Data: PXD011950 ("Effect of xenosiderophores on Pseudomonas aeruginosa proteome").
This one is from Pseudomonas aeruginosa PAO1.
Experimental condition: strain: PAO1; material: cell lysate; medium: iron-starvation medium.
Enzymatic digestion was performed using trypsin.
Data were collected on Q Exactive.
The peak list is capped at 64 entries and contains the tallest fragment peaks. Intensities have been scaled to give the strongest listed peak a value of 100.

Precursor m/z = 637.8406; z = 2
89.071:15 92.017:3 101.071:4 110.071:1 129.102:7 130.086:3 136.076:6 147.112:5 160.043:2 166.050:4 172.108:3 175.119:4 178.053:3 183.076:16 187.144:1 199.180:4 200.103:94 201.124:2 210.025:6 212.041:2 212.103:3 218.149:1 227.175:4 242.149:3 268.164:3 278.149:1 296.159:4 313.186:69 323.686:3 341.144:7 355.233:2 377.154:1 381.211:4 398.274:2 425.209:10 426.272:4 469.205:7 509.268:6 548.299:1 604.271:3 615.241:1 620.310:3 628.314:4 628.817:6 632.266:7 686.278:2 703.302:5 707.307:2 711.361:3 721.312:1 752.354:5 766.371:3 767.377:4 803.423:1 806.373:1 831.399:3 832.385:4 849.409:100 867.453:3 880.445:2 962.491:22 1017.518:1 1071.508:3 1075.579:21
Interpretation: AQLLPNEQYAK
Conf.: 99%
Modifications: none
Molecular formula: C57H91N15O18
Theoretical neutral mass: 1273.6667 Da
Cleavages seen: 8 of 10
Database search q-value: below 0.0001
Organism: Pseudomonas aeruginosa
Precursor neutral mass: 1273.667 Da
Ions assigned:
m/z 849.409: y7
m/z 200.103: b2
m/z 313.186: b3
m/z 962.491: y8
m/z 1075.579: y9
m/z 183.076: b2-NH3
m/z 425.209: y7++
m/z 632.266: int PNEQY
m/z 469.205: int PNEQ
m/z 129.102: y1-H2O
m/z 341.144: int PNE
m/z 136.076: Y immonium
m/z 509.268: y4
m/z 703.302: int PNEQYA
m/z 147.112: y1
m/z 752.354: y6
m/z 426.272: b4
m/z 199.180: int LL-CO
m/z 832.385: y7-NH3
m/z 296.159: b3-NH3
m/z 227.175: int LL
m/z 381.211: y3
m/z 101.071: Q immonium
m/z 620.310: y5-H2O
m/z 130.086: y1-NH3
m/z 831.399: y7-H2O
m/z 172.108: a2
m/z 212.103: int PN
m/z 242.149: int QL
m/z 201.124: y2-NH3
m/z 398.274: a4
m/z 355.233: int QLL
m/z 218.149: y2